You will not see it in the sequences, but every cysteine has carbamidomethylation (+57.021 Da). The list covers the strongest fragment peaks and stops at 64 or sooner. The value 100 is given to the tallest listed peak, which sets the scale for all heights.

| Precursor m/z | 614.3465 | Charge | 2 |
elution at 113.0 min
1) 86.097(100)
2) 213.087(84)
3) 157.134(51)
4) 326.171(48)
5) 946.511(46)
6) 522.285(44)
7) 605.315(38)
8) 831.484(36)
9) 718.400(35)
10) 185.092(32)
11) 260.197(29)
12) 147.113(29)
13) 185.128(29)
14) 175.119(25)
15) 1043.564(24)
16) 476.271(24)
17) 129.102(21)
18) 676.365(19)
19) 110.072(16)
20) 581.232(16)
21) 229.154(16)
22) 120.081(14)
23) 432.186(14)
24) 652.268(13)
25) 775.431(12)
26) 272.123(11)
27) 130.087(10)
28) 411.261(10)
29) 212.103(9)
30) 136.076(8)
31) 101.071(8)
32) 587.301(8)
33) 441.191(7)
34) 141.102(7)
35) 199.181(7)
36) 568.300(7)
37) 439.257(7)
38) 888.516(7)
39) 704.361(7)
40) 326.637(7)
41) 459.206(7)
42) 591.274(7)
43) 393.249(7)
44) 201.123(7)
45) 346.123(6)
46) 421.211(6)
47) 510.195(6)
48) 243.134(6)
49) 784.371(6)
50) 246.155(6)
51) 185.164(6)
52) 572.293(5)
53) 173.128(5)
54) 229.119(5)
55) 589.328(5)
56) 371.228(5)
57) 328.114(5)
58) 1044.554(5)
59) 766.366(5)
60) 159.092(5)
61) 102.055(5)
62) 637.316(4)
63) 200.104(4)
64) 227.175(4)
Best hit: IAPDLIESELK
Confidence: 99%
Molecular formula: C55H94N12O19 | Theoretical neutral mass: 1226.6758 Da | Backbone bonds with an ion: 8 of 10 | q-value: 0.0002 | Taxon: Caenorhabditis elegans | Order not shown by the fragments: I1-A2, S8-E9
Peak annotations:
m/z 147.113: y1
m/z 260.197: y2
m/z 476.271: y4
m/z 605.315: y5
m/z 718.400: y6
m/z 831.484: y7
m/z 946.511: y8
m/z 1043.564: y9
m/z 522.285: y9²⁺
m/z 185.128: b2
m/z 129.102: y1-H2O
m/z 130.087: y1-NH3
m/z 371.228: y3-H2O
m/z 587.301: y5-H2O
m/z 157.134: a2
m/z 185.092: internal PD-CO
m/z 199.181: internal LI-CO
m/z 201.123: internal DL-CO
m/z 213.087: internal PD
m/z 227.175: internal LI
m/z 229.119: internal DL
m/z 243.134: internal IE
m/z 326.171: internal PDL
m/z 328.114: internal ESE-H2O
m/z 346.123: internal ESE
m/z 439.257: internal PDLI
m/z 459.206: internal IESE
m/z 568.300: internal PDLIE
m/z 86.097: imm. L/I
m/z 102.055: imm. E
Probable second peptide in the scan: HADDAAAQTALVSSVLDR [z=3] - y1 175.119, b5 510.195, b6 581.232, y5 589.328, b7 652.268, y6 676.365, y7 775.431, y8 888.516

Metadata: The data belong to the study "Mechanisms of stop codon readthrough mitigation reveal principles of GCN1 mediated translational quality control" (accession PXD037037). The study covers Caenorhabditis elegans and Homo sapiens. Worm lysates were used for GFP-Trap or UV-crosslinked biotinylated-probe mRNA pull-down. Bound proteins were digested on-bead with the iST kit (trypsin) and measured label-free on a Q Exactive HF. The digestion used trypsin. The instrument was Q Exactive HF, and the fragmentation method was HCD.